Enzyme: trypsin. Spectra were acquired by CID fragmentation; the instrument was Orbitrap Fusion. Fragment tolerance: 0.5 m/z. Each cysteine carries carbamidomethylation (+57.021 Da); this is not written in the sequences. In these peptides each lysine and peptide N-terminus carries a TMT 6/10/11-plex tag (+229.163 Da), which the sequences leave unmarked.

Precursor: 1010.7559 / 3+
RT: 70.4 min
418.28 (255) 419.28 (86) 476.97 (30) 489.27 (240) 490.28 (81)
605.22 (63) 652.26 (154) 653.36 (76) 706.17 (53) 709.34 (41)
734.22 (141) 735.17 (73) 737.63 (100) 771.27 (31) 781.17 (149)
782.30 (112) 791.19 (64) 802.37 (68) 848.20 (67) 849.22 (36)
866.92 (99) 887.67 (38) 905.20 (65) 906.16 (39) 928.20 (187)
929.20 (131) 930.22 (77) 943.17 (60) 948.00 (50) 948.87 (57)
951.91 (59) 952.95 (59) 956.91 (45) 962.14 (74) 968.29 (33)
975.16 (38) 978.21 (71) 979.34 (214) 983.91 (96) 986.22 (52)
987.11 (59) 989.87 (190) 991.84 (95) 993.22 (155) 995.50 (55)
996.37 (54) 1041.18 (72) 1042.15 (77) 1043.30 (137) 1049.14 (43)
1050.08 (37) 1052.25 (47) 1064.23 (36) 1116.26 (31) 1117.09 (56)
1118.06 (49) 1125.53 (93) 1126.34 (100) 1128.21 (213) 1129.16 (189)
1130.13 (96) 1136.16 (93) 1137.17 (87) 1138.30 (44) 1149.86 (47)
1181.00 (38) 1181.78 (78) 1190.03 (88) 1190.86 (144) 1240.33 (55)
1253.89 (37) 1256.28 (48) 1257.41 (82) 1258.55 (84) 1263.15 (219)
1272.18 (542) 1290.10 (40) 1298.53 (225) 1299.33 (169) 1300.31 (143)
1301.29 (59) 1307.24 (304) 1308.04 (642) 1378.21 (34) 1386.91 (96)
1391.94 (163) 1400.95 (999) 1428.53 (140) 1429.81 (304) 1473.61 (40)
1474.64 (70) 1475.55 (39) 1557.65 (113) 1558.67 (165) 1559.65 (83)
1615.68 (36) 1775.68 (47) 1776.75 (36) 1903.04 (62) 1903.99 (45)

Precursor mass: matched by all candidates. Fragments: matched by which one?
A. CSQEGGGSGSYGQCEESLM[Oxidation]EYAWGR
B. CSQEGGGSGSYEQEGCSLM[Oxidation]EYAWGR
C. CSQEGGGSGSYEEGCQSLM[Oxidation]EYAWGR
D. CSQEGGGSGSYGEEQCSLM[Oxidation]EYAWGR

The answer is C, CSQEGGGSGSYEEGCQSLM[Oxidation]EYAWGR.

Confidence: very high, 99%
Fragment ions: 418.28 = y3 | 419.28 = y3 iso1 | 489.27 = y4 | 490.28 = y4 iso1 | 605.22 = b3 | 652.26 = y5 | 653.36 = y5 iso1 | 734.22 = b4 | 735.17 = b4 iso1 | 737.63 = y12 2+ | 781.17 = y6 | 791.19 = b5 | 848.20 = b6 | 849.22 = b6 iso1 | 905.20 = b7 | 906.16 = b7 iso1 | 928.20 = y7 | 929.20 = y7 iso1 | 948.00 = y15 2+ | 951.91 = b16 2+ | 991.84 = y16 2+ | 995.50 = b17 2+ | 1125.53 = b19 2+ | 1128.21 = y9 | 1129.16 = y9 iso1 | 1136.16 = b10 | 1181.00 = b20-H2O 2+ | 1190.03 = b20 2+ | 1307.24 = b22 2+ | 1428.53 = b12 or b24 2+ | 1473.61 = y12 | 1557.65 = b13